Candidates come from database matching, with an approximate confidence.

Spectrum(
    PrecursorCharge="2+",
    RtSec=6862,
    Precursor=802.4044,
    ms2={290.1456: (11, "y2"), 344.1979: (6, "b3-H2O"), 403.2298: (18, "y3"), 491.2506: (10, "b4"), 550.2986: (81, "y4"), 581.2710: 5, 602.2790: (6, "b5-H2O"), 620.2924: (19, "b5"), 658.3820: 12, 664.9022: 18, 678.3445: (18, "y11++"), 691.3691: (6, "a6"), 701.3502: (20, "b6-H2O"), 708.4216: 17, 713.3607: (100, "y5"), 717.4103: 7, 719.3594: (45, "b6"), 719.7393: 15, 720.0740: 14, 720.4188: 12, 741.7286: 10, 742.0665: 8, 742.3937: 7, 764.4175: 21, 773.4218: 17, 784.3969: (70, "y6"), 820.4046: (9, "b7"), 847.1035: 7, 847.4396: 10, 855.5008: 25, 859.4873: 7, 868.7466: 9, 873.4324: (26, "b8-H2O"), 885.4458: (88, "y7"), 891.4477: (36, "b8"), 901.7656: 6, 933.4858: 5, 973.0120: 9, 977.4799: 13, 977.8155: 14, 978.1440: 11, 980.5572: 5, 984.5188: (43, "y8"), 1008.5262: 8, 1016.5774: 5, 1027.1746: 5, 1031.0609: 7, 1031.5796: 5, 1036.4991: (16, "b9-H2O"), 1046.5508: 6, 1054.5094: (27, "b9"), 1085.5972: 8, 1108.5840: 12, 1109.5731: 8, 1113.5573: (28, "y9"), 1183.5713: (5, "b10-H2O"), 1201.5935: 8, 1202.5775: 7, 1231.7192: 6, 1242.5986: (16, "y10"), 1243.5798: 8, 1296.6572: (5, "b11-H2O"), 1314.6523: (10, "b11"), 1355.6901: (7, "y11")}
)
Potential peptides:
* FTLEEVTAYFLDR, 0.99
Calculated mass: 1602.7930 Da | Precursor mass error: +0.8 ppm | Neutral mass: 1602.794 Da

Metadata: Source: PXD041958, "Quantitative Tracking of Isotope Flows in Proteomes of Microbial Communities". Proteolysis: trypsin. Which instrument and fragmentation? LTQ Orbitrap Velos and CID.